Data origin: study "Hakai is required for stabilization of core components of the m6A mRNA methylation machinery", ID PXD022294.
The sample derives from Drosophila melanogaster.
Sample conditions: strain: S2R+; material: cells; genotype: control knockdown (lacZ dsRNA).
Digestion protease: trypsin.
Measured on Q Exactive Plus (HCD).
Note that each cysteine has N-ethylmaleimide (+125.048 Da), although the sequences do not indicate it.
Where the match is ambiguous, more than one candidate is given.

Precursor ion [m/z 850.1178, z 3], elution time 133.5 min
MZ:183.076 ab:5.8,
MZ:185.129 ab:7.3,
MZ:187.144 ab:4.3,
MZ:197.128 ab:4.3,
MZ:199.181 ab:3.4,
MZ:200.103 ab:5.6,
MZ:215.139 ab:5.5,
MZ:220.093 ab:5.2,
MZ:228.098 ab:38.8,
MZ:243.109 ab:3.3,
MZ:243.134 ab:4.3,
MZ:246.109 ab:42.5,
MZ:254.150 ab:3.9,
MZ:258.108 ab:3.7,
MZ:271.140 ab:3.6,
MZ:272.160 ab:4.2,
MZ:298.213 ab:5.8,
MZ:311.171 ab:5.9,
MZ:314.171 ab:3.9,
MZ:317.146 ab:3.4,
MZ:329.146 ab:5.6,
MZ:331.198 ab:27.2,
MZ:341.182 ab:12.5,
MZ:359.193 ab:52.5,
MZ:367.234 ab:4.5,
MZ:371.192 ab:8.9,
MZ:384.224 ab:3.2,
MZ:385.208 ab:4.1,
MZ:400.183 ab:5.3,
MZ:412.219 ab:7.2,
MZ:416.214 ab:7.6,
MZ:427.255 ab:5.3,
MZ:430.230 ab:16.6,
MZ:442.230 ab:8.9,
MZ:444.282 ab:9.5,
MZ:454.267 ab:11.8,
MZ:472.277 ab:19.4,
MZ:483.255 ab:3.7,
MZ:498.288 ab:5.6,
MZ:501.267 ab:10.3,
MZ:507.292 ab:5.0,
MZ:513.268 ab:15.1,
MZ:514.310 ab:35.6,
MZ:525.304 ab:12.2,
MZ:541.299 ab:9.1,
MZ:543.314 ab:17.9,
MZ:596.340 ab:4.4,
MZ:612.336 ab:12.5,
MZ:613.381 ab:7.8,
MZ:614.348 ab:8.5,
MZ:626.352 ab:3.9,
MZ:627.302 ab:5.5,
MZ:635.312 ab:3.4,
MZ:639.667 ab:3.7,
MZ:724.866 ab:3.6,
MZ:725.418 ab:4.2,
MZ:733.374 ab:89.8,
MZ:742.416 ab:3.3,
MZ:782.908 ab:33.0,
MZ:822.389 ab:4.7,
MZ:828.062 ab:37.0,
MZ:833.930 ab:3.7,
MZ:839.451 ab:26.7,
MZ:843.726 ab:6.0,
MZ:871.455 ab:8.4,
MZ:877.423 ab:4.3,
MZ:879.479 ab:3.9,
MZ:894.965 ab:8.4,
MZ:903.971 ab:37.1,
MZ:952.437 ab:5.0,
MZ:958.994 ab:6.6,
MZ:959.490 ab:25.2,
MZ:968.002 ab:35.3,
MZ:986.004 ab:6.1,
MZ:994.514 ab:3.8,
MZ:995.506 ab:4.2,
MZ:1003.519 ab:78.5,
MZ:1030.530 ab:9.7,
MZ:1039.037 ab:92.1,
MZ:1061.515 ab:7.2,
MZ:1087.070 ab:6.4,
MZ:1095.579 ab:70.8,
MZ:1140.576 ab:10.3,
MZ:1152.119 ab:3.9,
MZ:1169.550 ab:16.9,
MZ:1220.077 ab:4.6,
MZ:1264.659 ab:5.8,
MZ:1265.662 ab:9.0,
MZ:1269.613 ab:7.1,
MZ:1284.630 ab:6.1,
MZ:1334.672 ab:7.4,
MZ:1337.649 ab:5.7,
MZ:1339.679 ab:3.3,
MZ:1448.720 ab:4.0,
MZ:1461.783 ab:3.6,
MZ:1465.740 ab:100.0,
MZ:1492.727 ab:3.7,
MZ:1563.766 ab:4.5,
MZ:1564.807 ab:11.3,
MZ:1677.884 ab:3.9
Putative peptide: SSAILAAQELVPVESSSHEVPNRK
Confidence: near certain
Precursor mass error: +0.9 ppm
Protein: Intermembrane lipid transfer protein Vps13 (Vps13, A1Z713)
Location: 1603-1626
Species: Drosophila melanogaster
Precursor neutral mass: 2547.332 Da
Assigned peaks: 1465.740 y13; 1039.037 y19²⁺; 733.374 y13²⁺; 1003.519 y18²⁺; 1095.579 y20²⁺; 359.193 b4; 246.109 b3; 228.098 b3-H2O; 903.971 b18²⁺; 514.310 y4; 968.002 y17²⁺; 782.908 y14²⁺; 331.198 a4; 839.451 y15²⁺; 959.490 b19-H2O²⁺; 472.277 b5; 543.314 b6; 341.182 b4-H2O; 525.304 b6-H2O; 454.267 b5-H2O; 1564.807 y14; 1140.576 y10; 1030.530 y19-NH3²⁺; 444.282 a5; 442.230 internal AQEL; 371.192 internal QEL; 614.348 b7; 894.965 b18-H2O²⁺; 871.455 b9; 613.381 y5; 185.129 internal AI; 1269.613 y11; 958.994 y17-H2O²⁺; 1087.070 y20-NH3²⁺; 311.171 internal VPN; 298.213 internal AIL; 200.103 internal AQ; 329.146 internal AQE; 215.139 internal EL-CO; 400.183 internal AAQE; 596.340 b7-H2O; 197.128 internal VP; 243.134 internal EL; 272.160 internal SAI; 1448.720 y13-NH3; 879.479 y7; 1677.884 y15; 1152.119 y21²⁺; 254.150 internal SAI-H2O; 994.514 y18-H2O²⁺; 258.108 internal QE; 271.140 internal AAQ; 724.866 y13-NH3²⁺; 635.312 y11²⁺; 742.416 b8; 384.224 internal LAAQ